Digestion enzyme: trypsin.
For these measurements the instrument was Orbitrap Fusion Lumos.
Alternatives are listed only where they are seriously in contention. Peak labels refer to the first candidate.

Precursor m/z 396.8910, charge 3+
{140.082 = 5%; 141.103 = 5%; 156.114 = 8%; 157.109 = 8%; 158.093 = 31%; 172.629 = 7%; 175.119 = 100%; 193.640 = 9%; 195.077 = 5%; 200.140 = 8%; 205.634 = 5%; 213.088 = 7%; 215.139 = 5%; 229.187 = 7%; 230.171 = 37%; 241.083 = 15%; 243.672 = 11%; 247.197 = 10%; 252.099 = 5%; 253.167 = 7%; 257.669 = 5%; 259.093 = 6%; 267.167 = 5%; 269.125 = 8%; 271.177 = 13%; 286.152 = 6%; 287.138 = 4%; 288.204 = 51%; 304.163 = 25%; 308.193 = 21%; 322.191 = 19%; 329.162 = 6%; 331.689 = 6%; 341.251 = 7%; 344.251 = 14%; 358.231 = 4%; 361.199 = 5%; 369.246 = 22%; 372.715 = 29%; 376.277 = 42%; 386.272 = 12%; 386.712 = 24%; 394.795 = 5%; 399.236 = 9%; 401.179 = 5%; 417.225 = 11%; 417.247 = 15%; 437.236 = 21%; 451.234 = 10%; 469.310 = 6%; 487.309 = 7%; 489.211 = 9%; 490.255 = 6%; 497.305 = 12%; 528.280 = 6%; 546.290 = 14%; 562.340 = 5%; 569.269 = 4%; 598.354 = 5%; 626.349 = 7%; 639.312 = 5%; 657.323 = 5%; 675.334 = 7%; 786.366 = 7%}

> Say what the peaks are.
157.109 -> y(1)-H2O; 158.093 -> y(1)-NH3; 175.119 -> y(1); 193.640 -> b(1)^2; 230.171 -> cleaved tag; 241.083 -> int(EE-H2O); 257.669 -> b(2)^2; 259.093 -> int(EE); 271.177 -> y(2)-NH3; 288.204 -> y(2); 322.191 -> b(3)^2; 329.162 -> y(5)-H2O^2; 386.272 -> b(1); 386.712 -> b(4)^2; 399.236 -> y(3)-H2O; 417.247 -> y(3); 451.234 -> b(5)^2; 497.305 -> b(2)-NH3; 528.280 -> y(4)-H2O; 546.290 -> y(4); 626.349 -> b(3)-NH3; 657.323 -> y(5)-H2O; 675.334 -> y(5); 786.366 -> y(6)-NH3

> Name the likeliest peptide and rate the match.
* (tmt)-RQEEELR | confident

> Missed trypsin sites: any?
1; cleavage was missed after R1.

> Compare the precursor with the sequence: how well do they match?
The expected m/z is 396.8893, making the error +4.2 ppm.

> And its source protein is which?
Capping protein-inhibiting regulator of actin dynamics (Cracd, Q5PR69), residues 416 to 422; number of other genes with the same peptide: 1.

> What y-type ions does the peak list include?
y1, y2, y3, y4 and y5.